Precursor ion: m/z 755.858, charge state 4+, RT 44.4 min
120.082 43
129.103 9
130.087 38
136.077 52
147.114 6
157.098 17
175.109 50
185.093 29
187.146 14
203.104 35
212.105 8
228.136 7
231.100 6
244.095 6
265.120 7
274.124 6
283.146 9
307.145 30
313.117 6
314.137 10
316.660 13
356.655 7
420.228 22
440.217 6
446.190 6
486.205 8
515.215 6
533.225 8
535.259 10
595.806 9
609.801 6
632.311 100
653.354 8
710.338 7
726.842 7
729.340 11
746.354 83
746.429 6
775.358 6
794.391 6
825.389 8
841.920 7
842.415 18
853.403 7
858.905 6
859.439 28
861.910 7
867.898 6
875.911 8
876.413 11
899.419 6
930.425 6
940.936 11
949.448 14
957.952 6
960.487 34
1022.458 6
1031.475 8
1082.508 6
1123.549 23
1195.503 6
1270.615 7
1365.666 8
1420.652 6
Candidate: TTENSPAQHNDKQEGLFYTINPDLC(cam)K
Estimated probability: 99%
Elemental formula: C129H198N36O46S
Theoretical neutral mass: 3019.3982 Da
Explained intensity: 79%
Bonds covered: 14 of 25
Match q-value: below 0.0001
Taxon: Trichoplusia ni
Precursor neutral mass: 3019.403 Da
Order not shown by the fragments: E3-N4, P6-D11, K12-L16
Annotation: Imm-F at 120.082, y1-H2O at 129.103, y1-NH3 at 130.087, Imm-Y at 136.077, y1 at 147.114, a2 at 175.109, b2-H2O at 185.093, b2 at 203.104, internal NP at 212.105, internal IN at 228.136, internal TE at 231.100, internal EN at 244.095, internal YT at 265.120, internal LC(cam) at 274.124, y2 at 307.145, b3-H2O at 314.137, y5++ at 316.660, y3 at 420.228, internal INPD at 440.217, b4 at 446.190, internal PDLC(cam) at 486.205, b5-H2O at 515.215, b5 at 533.225, y4 at 535.259, y5 at 632.311, y6 at 746.354, y7-NH3 at 842.415, y7 at 859.439, b16++ at 875.911, b16++ iso1 at 876.413, b17-NH3++ at 940.936, b17++ at 949.448, y8 at 960.487, b18-NH3++ at 1022.458, y9 at 1123.549, b11 at 1195.503, y10 at 1270.615

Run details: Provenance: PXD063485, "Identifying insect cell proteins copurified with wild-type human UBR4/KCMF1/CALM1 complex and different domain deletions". Source species: Trichoplusia ni. Sample details: strain: High Five cells; material: purified recombinant human UBR4/KCMF1/CALM1 complex with copurified insect proteins; extract: HisTrap affinity and size-exclusion purification. enzyme=trypsin. Instrument: Orbitrap Exploris 480; fragmentation: HCD.